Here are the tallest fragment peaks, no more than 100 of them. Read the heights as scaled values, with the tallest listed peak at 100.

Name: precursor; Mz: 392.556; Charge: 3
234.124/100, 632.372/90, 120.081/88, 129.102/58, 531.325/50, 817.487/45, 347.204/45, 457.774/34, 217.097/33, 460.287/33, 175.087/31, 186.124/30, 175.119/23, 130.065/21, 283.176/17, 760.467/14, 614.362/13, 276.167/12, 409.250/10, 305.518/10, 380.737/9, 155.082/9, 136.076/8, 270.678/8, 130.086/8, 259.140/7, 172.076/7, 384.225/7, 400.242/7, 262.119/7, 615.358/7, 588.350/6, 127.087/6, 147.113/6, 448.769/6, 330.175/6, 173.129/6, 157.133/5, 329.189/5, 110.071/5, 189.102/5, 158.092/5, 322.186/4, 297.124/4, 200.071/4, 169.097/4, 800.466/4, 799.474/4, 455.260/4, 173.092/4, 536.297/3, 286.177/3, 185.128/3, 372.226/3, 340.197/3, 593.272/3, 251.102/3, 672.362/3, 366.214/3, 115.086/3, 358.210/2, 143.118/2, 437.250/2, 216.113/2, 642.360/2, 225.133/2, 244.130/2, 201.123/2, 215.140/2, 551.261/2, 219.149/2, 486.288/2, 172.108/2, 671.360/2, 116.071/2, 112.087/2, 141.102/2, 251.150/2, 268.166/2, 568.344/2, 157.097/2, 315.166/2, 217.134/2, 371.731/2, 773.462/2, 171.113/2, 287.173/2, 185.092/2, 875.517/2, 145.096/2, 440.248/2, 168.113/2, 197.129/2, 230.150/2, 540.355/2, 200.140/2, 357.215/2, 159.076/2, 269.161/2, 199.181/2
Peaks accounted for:
| m/z | ion |
|---|---|
| 175.119 | y1 +R |
| 276.167 | y2 +T |
| 347.204 | y3 +A |
| 460.287 | y4 +L |
| 531.325 | y5 +A |
| 632.372 | y6 +T |
| 760.467 | y7 +K |
| 380.737 | y7(2+) |
| 817.487 | y8 +G |
| 409.250 | y8(2+) |
| 457.774 | y9(2+) +P |
| 305.518 | y9(3+) |
| 262.119 | b2 +NF |
| 158.092 | y1-NH3 |
| 259.140 | y2-NH3 |
| 329.189 | y3-H2O |
| 330.175 | y3-NH3 |
| 614.362 | y6-H2O |
| 371.731 | y7-H2O(2+) |
| 372.226 | y7-NH3(2+) |
| 799.474 | y8-H2O |
| 800.466 | y8-NH3 |
| 400.242 | y8-H2O(2+) |
| 448.769 | y9-H2O(2+) |
| 234.124 | a2 |
| 127.087 | int. PG-CO |
| 145.096 | int. TA-CO |
| 155.082 | int. PG |
| 157.133 | int. AL-CO |
| 173.092 | int. TA |
| 185.128 | int. AL |
| 186.124 | int. GK |
| 230.150 | int. KT |
| 268.166 | int. TAL-H2O |
| 269.161 | int. GKT-H2O |
| 283.176 | int. PGK |
| 286.177 | int. TAL |
| 287.173 | int. GKT |
| 357.215 | int. TALA |
| 358.210 | int. GKTA |
| 384.225 | int. PGKT |
| 455.260 | int. PGKTA |
| 568.344 | int. PGKTAL |
| 112.087 | imm R-NH3 |
| 120.081 | imm F |
Top candidate: NFPGKTALATR
Conf.: confident
Runners-up: none found
Modified residues: none | Elemental formula: C52H86N16O15 | Neutral mass: 1174.646 Da

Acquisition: Sample conditions: run type: standard. Fragmentation was done with HCD. Sample: chemically synthesised peptides.